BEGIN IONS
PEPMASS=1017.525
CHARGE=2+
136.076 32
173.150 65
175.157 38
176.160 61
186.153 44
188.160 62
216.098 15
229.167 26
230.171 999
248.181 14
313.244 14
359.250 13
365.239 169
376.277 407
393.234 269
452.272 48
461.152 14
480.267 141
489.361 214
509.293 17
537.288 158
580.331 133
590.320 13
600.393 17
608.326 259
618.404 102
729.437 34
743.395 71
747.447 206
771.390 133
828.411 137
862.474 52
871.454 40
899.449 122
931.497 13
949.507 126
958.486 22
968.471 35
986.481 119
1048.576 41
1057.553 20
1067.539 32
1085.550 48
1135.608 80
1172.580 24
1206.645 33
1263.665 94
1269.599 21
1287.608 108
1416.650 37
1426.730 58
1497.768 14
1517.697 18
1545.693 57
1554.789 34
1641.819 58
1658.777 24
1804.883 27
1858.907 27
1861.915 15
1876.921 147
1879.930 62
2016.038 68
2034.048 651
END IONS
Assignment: [TMT6plex]-YSGAYGASVSDEELK[TMT6plex], probability 99%
Molecular formula: C84[13C]8H142N18[15N]2O31
Theoretical neutral mass: 2033.0359 Da
Matched intensity: 89%
Protein match: MICOS complex subunit MIC19 (CHCHD3, Q9NX63)
Protein positions: 49-63
Taxon: Homo sapiens
Observed mass: 2033.035 Da
Identified fragments:
136.08,immonium Y
216.10,internal SGA
230.17,cleaved tag
359.25,y1-NH3
365.24,a1
376.28,y1
393.23,b1
452.27,a2
461.15,internal SDEE
480.27,b2
489.36,y2
509.29,a3
537.29,b3
580.33,a4
590.32,b4-H2O
600.39,y3-H2O
608.33,b4
618.40,y3
729.44,y4-H2O
743.40,a5
747.45,y4
771.39,b5
828.41,b6
862.47,y5
871.45,a7
899.45,b7
931.50,y6-H2O
949.51,y6
958.49,a8
968.47,b8-H2O
986.48,b8
1048.58,y7
1057.55,a9
1067.54,b9-H2O
1085.55,b9
1135.61,y8
1172.58,b10
1206.65,y9
1263.67,y10
1269.60,b11-H2O
1287.61,b11
1416.65,b12
1426.73,y11
1497.77,y12
1517.70,a13
1545.69,b13
1554.79,y13
1641.82,y14
1658.78,b14
2034.05,parent

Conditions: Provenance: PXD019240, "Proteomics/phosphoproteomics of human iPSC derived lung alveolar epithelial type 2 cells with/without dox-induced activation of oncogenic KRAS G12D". The origin of the sample is Homo sapiens. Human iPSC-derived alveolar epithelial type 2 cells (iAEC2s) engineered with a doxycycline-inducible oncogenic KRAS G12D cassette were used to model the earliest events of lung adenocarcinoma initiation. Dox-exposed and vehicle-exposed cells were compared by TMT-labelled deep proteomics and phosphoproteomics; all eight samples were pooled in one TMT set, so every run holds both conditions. Conditions of this sample: strain: iPSC line with NKX2-1 GFP and SFTPC tdTomato reporters; material: iPSC-derived alveolar epithelial type 2 cells; genotype: doxycycline-inducible KRAS G12D in AAVS1; extract: whole proteome; tmt mix: doxycycline vs vehicle. The digest was prepared with trypsin. Instrument of acquisition: Q Exactive HF-X. Peaks come from MaxQuant's processed lists, in which most multiply charged fragments are given as 1+.